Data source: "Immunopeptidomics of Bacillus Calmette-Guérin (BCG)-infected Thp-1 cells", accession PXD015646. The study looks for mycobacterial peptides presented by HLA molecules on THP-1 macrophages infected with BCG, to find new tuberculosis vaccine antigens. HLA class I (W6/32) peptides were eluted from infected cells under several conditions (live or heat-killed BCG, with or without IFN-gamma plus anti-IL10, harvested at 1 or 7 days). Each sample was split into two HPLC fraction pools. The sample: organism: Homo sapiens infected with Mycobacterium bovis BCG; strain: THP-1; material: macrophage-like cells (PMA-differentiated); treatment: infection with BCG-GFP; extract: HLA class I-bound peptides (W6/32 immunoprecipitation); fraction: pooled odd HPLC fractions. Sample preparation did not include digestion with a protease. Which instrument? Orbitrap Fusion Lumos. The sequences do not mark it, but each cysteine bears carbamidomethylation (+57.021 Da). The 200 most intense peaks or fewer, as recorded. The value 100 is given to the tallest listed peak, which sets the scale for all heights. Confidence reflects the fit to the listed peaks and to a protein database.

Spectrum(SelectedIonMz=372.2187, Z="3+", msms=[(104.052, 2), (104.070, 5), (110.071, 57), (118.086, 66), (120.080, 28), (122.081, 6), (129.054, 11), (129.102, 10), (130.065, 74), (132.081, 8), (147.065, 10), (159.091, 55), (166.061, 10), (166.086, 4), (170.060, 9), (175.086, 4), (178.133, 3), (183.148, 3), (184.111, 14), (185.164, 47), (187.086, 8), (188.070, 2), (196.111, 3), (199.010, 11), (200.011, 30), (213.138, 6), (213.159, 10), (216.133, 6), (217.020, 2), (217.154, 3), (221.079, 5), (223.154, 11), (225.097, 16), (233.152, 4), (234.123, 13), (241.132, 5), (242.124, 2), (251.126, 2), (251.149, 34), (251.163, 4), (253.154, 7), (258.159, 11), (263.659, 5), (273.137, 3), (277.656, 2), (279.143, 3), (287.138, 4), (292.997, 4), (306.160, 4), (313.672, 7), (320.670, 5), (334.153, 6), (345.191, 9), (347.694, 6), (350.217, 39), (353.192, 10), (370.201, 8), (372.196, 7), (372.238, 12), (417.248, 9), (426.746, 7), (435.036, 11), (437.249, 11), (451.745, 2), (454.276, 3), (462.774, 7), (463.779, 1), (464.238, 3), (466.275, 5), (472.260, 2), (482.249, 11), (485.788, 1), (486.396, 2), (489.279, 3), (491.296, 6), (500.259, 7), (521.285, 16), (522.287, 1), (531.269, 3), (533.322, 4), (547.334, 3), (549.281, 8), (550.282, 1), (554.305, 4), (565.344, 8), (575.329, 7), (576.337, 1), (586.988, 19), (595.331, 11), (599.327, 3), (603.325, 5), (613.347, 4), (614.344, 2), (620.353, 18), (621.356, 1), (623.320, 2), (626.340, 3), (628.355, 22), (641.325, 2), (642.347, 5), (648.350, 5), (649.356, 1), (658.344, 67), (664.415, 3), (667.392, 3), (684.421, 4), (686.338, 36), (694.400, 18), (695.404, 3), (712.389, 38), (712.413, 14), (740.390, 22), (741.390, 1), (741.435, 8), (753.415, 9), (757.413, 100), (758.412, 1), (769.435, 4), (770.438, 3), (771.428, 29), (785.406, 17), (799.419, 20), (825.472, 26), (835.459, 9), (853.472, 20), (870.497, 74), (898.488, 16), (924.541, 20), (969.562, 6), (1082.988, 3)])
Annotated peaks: 118.09 -> y1 | 217.15 -> y2 | 451.75 -> y7^2 | 213.16 -> b2 | 350.22 -> b3 | 437.25 -> b4 | 565.34 -> b5 | 712.41 -> b6 | 898.49 -> b7 | 547.33 -> b5-H2O | 694.40 -> b6-H2O | 185.16 -> a2 | 684.42 -> a6 | 870.50 -> a7 | 353.19 -> internal HSK | 466.28 -> internal LHSK | 500.26 -> internal HSKF | 549.28 -> internal SKFW | 110.07 -> immonium H | 120.08 -> immonium F | 159.09 -> immonium W | 550.28 -> internal SKFW isotope | 695.40 -> b6-H2O isotope
Matches:
* VLHSKFWVV, confident
Calculated mass: 1113.6335 Da | Mass error: +0.7 ppm | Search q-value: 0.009 | Protein: 5'-3' exonuclease PLD4 (PLD4, Q96BZ4) | Location: 212-220 | Neutral mass: 1113.634 Da | Stretches of unproven order: V1-L2